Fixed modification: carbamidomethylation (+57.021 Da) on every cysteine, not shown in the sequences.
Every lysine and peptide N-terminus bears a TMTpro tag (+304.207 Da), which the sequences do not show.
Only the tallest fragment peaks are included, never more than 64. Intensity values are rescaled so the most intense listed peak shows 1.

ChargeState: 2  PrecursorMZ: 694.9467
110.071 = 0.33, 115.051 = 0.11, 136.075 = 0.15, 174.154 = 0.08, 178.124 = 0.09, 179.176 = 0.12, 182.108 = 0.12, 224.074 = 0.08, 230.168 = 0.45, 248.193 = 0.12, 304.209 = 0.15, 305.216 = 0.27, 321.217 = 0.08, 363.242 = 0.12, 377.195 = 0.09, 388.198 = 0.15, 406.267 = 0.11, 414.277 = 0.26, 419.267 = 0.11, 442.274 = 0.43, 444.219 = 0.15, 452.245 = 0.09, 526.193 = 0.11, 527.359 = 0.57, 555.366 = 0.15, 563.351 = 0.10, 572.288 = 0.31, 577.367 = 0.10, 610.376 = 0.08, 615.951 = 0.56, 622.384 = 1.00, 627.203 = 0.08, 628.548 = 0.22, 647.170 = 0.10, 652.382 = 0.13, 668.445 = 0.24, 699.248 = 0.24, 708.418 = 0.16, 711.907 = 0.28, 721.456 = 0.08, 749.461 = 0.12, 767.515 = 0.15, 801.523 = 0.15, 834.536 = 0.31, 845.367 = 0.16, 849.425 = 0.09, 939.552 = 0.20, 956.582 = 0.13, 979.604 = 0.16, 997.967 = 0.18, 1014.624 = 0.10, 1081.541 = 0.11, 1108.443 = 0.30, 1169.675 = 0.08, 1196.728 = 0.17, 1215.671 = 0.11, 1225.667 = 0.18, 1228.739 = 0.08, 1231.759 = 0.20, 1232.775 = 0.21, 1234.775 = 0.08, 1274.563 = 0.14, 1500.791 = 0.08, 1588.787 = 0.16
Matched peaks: 622.38 (y(3)); 721.46 (y(4)); 834.54 (y(5)); 442.27 (b(1)); 555.37 (b(2)); 668.45 (b(3)); 767.52 (b(4)); 414.28 (a(1)); 527.36 (a(2)); 110.07 (imm. H); 305.22 (cleaved tag)
Ranked matches:
1. HILVGNK (confidence 85%)
Error: -0.6 ppm
Explained intensity: 32%
Protein match: Oxysterol-binding protein-related protein 1 (OSBPL1A, Q9BXW6)
Position in protein: 223-229
Precursor neutral mass: 1387.879 Da
Residues the ladder does not order: G5-K7

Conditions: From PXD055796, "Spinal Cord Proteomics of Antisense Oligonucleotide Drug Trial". Species sampled: Homo sapiens. Sample conditions: run type: fraction series; material: spinal cord tissue; extract: high-pH reversed-phase peptide fraction; fraction: 24. Digest: trypsin. Tandem mass spectra were obtained on Orbitrap Astral by means of HCD fragmentation.